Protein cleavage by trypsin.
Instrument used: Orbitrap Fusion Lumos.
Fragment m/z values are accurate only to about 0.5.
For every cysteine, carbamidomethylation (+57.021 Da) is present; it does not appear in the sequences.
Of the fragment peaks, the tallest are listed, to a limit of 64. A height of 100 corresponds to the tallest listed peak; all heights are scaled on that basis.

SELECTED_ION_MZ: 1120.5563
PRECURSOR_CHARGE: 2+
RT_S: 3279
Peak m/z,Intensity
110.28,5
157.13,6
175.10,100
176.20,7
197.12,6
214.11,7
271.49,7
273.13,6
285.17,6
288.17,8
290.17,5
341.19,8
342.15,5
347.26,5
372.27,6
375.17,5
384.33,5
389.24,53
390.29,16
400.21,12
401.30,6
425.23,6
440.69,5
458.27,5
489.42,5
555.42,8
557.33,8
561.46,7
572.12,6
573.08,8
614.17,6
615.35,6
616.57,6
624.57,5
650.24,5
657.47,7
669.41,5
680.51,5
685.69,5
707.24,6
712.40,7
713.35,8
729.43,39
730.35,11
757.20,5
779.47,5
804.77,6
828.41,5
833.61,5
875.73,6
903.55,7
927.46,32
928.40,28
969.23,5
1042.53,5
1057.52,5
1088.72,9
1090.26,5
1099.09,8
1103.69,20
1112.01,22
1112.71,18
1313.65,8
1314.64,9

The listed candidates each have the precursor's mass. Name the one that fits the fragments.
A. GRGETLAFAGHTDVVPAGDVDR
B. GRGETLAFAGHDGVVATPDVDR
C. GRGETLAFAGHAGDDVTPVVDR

Select A (GRGETLAFAGHTDVVPAGDVDR). How many b and y ions does each candidate match? 20 for A, 11 for B and 12 for C.

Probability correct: 0.99
Ion assignments:
110.28	immonium H
157.13	y1-H2O
175.10	y1
197.12	b2-NH3
214.11	b2
273.13	y2-NH3
290.17	y2
389.24	y3
390.29	y3 isotope
400.21	b4
561.46	y5
669.41	y13++
712.40	y7-NH3
729.43	y7
730.35	y7 isotope
828.41	y8
903.55	b9
927.46	y9
1042.53	y10
1313.65	b13